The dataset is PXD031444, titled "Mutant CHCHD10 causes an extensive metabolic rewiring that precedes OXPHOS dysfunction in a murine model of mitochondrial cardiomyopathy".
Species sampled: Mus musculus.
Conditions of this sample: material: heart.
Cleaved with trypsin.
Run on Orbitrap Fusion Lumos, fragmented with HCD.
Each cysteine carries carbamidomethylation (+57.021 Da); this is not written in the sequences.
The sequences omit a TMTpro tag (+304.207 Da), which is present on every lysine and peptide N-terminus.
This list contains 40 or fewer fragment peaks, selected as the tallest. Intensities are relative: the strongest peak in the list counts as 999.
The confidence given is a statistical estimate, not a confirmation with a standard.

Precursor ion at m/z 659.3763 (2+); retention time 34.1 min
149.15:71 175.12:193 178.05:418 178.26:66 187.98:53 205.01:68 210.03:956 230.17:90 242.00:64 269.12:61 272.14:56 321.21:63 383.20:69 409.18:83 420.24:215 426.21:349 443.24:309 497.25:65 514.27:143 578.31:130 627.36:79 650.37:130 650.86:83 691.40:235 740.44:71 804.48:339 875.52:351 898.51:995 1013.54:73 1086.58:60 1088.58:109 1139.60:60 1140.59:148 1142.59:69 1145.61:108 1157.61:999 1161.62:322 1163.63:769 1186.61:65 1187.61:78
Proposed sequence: DGTLLAPGNR, 99%
PTMs: only the fixed ones
Calculated mass: 1316.7373 Da
Precursor error: +0.6 ppm
Intensity explained: 44%
Protein: Obscurin (Obscn, A2AAJ9)
Measured neutral mass: 1316.738 Da
Residues the ladder does not order: G2-T3, P7-N9
Fragment annotation: 898.51 = y9, 875.52 = b6, 426.21 = y4-NH3, 804.48 = b5, 443.24 = y4, 691.40 = b4, 420.24 = b1, 175.12 = y1, 514.27 = y5, 578.31 = b3, 650.37 = precursor-H2O 2+, 650.86 = precursor-NH3 2+, 627.36 = y6, 740.44 = y7, 497.25 = y5-NH3, 269.12 = int. PGN, 272.14 = y2-NH3